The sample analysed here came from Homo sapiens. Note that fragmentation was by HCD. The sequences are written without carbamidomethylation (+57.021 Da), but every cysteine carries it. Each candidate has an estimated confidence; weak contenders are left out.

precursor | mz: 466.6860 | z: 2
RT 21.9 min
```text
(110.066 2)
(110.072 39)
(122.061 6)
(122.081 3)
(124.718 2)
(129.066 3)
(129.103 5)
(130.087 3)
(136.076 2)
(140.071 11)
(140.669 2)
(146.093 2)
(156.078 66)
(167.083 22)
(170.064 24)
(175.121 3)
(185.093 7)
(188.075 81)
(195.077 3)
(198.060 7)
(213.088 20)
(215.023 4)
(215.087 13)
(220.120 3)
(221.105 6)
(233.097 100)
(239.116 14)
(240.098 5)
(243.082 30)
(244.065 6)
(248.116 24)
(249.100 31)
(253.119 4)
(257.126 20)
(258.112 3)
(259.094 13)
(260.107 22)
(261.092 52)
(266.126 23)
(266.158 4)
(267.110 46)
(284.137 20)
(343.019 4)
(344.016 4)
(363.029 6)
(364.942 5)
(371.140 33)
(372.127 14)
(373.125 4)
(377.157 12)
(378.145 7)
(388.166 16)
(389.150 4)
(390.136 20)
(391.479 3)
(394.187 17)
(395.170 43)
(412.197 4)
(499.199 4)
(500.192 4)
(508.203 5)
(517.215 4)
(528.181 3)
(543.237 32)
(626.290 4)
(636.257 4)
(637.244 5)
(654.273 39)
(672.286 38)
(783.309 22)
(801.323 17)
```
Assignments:
  156.078 y1+
  284.137 y2+
  412.197 y3+
  543.237 y4+
  672.286 y5+
  801.323 y6+
  261.092 b2+
  390.136 b3+
  266.126 y2-H2O+
  267.110 y2-NH3+
  394.187 y3-H2O+
  395.170 y3-NH3+
  654.273 y5-H2O+
  783.309 y6-H2O+
  243.082 b2-H2O+
  372.127 b3-H2O+
  233.097 a2+
  257.126 int(QQ)
  259.094 int(EE)
  260.107 int(MQ)
  371.140 int(EMQ-H2O)
  388.166 int(MQQ)
  389.150 int(EMQ)
  110.072 imm H
Best match: MEEMQQH - 99%
PTMs: none | Molecular formula: C36H57N11O14S2 | Calculated monoisotopic mass: 931.3528 Da | Share of listed intensity explained: 65% | Backbone bonds with an ion: 6 of 6 | Protein match: E3 ubiquitin-protein ligase ARIH1 (ARIH1, Q9Y4X5) | Position in protein: 442-448 | Protein's organism: Homo sapiens | Residues whose order the peaks leave open: none